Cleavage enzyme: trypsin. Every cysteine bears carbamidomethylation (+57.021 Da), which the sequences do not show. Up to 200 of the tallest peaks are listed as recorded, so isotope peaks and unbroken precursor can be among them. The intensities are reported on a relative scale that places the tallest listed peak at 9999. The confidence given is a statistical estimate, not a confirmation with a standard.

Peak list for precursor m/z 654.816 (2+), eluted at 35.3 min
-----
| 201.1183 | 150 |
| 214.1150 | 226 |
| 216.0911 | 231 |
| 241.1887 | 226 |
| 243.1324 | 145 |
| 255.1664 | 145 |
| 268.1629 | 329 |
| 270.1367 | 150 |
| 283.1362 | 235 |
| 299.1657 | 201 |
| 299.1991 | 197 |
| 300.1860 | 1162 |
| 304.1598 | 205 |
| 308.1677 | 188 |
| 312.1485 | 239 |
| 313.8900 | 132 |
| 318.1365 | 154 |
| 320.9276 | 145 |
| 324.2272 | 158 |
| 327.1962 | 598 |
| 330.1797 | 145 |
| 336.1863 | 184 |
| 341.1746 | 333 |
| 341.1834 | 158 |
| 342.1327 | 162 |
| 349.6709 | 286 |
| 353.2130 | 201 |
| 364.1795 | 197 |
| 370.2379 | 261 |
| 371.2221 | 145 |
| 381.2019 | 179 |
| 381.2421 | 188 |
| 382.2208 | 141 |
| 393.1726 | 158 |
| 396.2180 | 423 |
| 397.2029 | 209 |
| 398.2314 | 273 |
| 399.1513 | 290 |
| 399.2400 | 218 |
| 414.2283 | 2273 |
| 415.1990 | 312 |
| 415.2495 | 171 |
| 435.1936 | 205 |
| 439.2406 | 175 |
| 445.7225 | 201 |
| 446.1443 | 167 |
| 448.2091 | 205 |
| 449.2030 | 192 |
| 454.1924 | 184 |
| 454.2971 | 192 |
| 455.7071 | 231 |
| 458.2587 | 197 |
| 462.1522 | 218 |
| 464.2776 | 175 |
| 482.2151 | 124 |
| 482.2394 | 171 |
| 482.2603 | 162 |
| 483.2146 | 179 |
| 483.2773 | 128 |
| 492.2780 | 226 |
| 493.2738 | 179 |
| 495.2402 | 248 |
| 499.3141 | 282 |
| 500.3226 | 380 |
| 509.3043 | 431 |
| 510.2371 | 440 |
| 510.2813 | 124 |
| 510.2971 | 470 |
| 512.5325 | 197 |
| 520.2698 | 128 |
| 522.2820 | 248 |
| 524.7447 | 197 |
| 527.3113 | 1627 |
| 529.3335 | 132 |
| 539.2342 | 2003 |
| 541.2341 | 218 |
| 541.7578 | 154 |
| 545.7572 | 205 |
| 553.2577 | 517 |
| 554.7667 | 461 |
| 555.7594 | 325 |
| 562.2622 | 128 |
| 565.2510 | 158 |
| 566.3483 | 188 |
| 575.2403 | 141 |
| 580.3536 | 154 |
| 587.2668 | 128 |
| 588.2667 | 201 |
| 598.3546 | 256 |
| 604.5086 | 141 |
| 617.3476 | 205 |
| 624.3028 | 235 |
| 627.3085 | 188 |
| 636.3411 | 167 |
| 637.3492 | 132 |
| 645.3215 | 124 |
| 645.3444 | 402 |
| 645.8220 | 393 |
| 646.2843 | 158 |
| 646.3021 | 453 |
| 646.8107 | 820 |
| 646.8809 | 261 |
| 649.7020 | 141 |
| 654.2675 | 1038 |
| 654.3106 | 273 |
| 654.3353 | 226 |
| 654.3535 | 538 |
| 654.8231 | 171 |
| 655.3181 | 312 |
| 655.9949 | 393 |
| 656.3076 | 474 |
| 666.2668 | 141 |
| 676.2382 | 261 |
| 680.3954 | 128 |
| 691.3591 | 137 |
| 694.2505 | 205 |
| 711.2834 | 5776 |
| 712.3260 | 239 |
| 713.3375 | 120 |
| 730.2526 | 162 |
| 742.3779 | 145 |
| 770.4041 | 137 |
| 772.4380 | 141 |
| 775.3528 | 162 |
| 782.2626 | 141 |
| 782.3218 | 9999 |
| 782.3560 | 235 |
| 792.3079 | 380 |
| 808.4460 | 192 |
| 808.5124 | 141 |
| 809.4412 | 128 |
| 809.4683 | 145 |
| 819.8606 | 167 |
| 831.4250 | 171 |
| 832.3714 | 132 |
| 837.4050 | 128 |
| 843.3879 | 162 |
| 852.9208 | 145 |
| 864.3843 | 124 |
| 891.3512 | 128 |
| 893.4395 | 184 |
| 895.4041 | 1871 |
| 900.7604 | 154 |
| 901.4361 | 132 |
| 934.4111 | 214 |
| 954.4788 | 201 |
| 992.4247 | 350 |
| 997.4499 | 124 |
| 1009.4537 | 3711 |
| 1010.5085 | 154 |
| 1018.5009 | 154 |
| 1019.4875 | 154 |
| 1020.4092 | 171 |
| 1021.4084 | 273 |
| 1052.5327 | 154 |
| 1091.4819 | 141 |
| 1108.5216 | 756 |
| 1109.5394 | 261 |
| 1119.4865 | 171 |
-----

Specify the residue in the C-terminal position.
That is arginine (R).

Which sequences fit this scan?
TVVNIAGDGCFR, 99%

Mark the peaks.
300.1860 (b3), 396.2180 (b4-H2O), 397.2029 (b4-NH3), 414.2283 (b4), 448.2091 (y8++), 482.2151 (y3), 509.3043 (b5-H2O), 510.2971 (b5-NH3), 527.3113 (b5), 539.2342 (y4), 545.7572 (y10-H2O++), 554.7667 (y10++), 580.3536 (b6-H2O), 598.3546 (b6), 645.8220 (precursor-H2O++), 646.3021 (precursor-NH3++), 654.8231 (precursor++), 694.2505 (y6-NH3), 711.2834 (y6), 770.4041 (b8), 782.3218 (y7), 895.4041 (y8), 992.4247 (y9-NH3), 1009.4537 (y9), 1091.4819 (y10-NH3), 1108.5216 (y10)

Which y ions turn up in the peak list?
y3, y4, y6, y7, y8, y9 and y10.

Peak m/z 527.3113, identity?
The ion observed at m/z 527.3113 is b5. It represents the first 5 residues (TVVNI), charge 1+.

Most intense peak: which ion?
For m/z 782.3218, the assignment is y7: the last 7 residues (AGDGCFR), charge 1+.

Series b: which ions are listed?
b3, b4, b5, b6 and b8.